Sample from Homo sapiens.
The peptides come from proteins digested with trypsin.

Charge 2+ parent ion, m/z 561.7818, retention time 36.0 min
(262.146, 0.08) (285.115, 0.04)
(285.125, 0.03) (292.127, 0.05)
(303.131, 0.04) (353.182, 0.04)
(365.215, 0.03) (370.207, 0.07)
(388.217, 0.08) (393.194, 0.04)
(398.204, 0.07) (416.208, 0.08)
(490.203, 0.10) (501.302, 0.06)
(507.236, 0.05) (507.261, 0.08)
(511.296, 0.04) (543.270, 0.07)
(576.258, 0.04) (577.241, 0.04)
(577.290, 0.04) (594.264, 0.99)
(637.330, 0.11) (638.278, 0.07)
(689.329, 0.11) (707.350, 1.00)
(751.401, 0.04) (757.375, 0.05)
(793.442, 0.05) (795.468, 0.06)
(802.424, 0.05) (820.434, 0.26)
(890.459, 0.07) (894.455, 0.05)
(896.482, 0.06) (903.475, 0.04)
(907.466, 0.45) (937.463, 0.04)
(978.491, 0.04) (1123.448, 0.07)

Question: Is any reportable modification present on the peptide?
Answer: No, none to report.

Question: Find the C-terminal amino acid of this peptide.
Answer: R, that is, arginine.

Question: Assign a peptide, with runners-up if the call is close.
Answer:
- SGASLLSNMSR [99%]

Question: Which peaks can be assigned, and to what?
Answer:
393.194: y3+
507.236: y4+
594.264: y5+
707.350: y6+
820.434: y7+
907.466: y8+
978.491: y9+
303.131: b4+
416.208: b5+
490.203: y4-NH3+
576.258: y5-H2O+
577.241: y5-NH3+
689.329: y6-H2O+
802.424: y7-H2O+
285.115: b4-H2O+
398.204: b5-H2O+
511.296: b6-H2O+
388.217: a5+

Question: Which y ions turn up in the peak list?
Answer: y3, y4, y5, y6, y7, y8 and y9.